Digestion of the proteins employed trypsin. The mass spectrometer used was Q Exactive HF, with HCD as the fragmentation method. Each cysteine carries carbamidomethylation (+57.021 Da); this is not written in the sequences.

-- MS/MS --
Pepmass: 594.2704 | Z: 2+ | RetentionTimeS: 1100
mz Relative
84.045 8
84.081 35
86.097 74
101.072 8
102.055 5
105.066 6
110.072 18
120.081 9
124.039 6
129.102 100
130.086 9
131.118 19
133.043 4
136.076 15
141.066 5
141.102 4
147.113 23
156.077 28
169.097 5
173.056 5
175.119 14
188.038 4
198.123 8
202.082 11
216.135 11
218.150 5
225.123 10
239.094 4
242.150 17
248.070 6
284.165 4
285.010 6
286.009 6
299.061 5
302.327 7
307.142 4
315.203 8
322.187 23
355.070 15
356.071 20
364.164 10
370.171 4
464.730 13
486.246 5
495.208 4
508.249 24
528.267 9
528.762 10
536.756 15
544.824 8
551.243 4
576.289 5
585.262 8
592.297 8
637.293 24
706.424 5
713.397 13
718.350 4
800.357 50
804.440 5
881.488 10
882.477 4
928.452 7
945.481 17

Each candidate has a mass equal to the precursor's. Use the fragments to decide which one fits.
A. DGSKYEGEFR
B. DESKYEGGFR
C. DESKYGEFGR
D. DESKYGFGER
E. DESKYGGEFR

The answer is A, DGSKYEGEFR.

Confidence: 99%
Ion assignments: immonium E-H2O = 84.045 | immonium K-NH3 = 84.081 | immonium E = 102.055 | immonium F = 120.081 | immonium Y = 136.076 | b2 = 173.056 | y1 = 175.119 | y2 = 322.187 | b4-H2O = 370.171 | y7++ = 464.730 | y4 = 508.249 | y9++ = 536.756 | b5 = 551.243 | parent-H2O++ = 585.262 | y5 = 637.293 | y6 = 800.357 | y7 = 928.452